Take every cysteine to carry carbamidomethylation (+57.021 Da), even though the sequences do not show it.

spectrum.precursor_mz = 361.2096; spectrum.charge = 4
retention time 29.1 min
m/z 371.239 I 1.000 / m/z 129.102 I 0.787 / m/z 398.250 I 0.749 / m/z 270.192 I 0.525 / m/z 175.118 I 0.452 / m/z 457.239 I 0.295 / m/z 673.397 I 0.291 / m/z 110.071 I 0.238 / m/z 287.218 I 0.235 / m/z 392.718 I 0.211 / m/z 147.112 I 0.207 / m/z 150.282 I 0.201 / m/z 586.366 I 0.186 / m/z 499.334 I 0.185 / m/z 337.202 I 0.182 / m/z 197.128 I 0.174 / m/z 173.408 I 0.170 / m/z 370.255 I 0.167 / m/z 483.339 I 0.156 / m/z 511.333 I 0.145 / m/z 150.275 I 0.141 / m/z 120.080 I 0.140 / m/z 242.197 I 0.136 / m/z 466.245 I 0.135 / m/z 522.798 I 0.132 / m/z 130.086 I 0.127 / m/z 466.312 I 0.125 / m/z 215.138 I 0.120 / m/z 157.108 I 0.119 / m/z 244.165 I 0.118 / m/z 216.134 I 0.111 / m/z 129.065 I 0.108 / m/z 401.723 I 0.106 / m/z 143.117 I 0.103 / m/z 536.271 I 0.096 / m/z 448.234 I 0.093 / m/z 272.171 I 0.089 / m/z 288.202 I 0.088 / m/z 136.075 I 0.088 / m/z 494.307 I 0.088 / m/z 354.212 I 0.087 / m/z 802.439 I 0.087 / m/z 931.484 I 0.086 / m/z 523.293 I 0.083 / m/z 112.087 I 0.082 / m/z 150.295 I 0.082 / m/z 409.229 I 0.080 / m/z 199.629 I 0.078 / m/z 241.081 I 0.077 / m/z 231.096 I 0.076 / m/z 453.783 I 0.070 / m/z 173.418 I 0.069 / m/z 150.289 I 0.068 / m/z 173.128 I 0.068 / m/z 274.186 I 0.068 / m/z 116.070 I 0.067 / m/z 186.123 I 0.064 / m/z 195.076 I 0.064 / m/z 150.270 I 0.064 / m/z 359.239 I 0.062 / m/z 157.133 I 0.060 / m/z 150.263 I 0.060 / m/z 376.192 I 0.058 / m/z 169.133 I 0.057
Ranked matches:
1. RLQIEESSKPVR [99%]
Modified residues: none; Elemental formula: C61H108N20O20; Calculated mass: 1440.8049 Da; Precursor mass error: +3.1 ppm; Matched intensity: 57%; Bond coverage: 10 of 11; From protein: General transcription factor IIF subunit 2 (GTF2F2, P13984); Location: 129-140; Taxon: Homo sapiens; Measured neutral mass: 1440.809 Da; Residues whose order the peaks leave open: R1-L2
Fragment annotation:
112.087	Imm-R-NH3
157.108	y1-H2O
169.133	internal-PV-CO
175.118	y1
186.123	y3++
197.128	internal-PV
199.629	b3++
216.134	internal-SK
242.197	a2
270.192	b2
274.186	y2
337.202	y6++
354.212	y3-NH3
370.255	a3
371.239	y3
392.718	y7-H2O++
398.250	b3
401.723	y7++
457.239	y8-H2O++
466.245	y8++
483.339	a4
494.307	b4-NH3
499.334	y4
511.333	b4
586.366	y5
673.397	y6
802.439	y7
931.484	y8

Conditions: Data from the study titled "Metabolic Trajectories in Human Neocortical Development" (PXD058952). The sample under study is from Homo sapiens. Digestion protease: trypsin. Instrument: Orbitrap Fusion (fragmentation by HCD).